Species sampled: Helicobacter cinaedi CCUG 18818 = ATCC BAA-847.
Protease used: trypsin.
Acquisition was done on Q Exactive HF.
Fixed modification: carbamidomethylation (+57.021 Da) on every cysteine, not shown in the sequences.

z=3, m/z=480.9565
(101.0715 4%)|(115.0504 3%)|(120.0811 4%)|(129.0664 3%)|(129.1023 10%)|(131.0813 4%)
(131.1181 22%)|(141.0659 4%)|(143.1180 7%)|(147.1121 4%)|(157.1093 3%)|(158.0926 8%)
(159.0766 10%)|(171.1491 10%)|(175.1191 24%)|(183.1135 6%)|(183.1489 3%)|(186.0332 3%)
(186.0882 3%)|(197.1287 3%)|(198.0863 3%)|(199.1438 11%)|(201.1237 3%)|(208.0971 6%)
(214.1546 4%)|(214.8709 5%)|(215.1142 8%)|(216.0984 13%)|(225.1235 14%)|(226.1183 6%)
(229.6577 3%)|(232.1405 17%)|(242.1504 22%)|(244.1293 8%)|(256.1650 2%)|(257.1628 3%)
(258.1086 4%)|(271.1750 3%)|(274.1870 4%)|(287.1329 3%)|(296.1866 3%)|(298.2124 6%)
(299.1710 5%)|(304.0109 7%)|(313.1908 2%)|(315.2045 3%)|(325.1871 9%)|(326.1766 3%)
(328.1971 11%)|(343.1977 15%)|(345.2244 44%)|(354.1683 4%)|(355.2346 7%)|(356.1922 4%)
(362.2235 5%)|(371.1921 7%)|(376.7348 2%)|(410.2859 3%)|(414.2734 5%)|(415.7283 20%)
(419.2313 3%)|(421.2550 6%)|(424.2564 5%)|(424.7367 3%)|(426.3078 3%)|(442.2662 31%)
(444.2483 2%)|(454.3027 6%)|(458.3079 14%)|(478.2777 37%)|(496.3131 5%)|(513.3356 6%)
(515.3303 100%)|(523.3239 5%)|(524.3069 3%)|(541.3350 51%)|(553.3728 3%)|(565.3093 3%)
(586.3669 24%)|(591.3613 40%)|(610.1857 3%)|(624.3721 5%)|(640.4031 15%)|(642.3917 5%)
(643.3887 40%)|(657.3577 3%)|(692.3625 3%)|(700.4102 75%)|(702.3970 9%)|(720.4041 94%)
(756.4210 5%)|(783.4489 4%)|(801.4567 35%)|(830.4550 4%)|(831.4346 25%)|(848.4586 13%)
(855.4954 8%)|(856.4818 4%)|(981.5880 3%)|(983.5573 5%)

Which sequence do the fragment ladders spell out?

Charge 3+ and m/z 480.9565 put the neutral mass of the precursor at 1439.848 Da.

y series, read from the C-terminus, starting from water plus a proton (19.018):
y1 175.1191: +156.1013 = R
y2 232.1405: +57.0214 = G
y3 345.2244: +113.0839 = L/I
y4 458.3079: +113.0835 = L/I
y5 515.3303: +57.0224 = G
y6 586.3669: +71.0366 = A
y7 643.3887: +57.0218 = G
y8 700.4102: +57.0215 = G
y9 801.4567: +101.0465 = T
Subtract the last y ion from the whole peptide (MH+): 639.40 = a gap, left open

The b ladder begins at 1.007 (a proton) and is read from the N-terminus:
b2 244.1293: +243.1220 = a gap (could be D + K, or R + S, in either order)
b3 343.1977: +99.0684 = V
b4 442.2662: +99.0685 = V
b5 541.3350: +99.0688 = V
b6 640.4031: +99.0681 = V
b? 855.4954: +215.0923 = a gap (could be N + T, or Q + S, in either order)
b? 983.5573: +128.0619 = a gap (could be Q, or A + G, in either order)

That gives [243.1220 Da]VVVVTGGAGLLGR; these steps do not settle the rest. Each L may be isoleucine.

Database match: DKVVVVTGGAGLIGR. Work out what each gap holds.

243.1220: DK, 243.122 by calculation
Whole peptide: calculated 1439.846 Da, measured 1439.848.

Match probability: 0.99
Peaks accounted for:
515.33 y5
700.41 y8
541.34 b5
345.22 y3
643.39 y7
801.46 y9
442.27 b4
175.12 y1
586.37 y6
242.15 int. AGL
232.14 y2
343.20 b3
640.40 b6
458.31 y4
216.10 int. TGG
328.20 y3-NH3
199.14 int. VV
159.08 int. TG
171.15 int. VV-CO
325.19 b3-H2O
855.50 b9
215.11 y2-NH3
244.13 b2
158.09 y1-NH3
355.23 int. AGLI
513.34 a5
226.12 b2-H2O
183.11 int. VT-H2O
298.21 int. VVV
362.22 b7-H2O++
424.26 b4-H2O
983.56 b11
523.32 b5-H2O
299.17 int. GAGL
414.27 a4
101.07 int. GA-CO
783.45 y9-H2O
131.08 int. TG-CO
141.07 int. TG-H2O
426.31 int. KVVV
229.66 y4++
524.31 b5-NH3
287.13 int. TGGA
129.07 int. GA
315.20 a3
198.09 int. TGG-H2O
157.11 y1-H2O
981.59 y11-H2O
115.05 int. GG
201.12 int. VT
186.09 int. GGA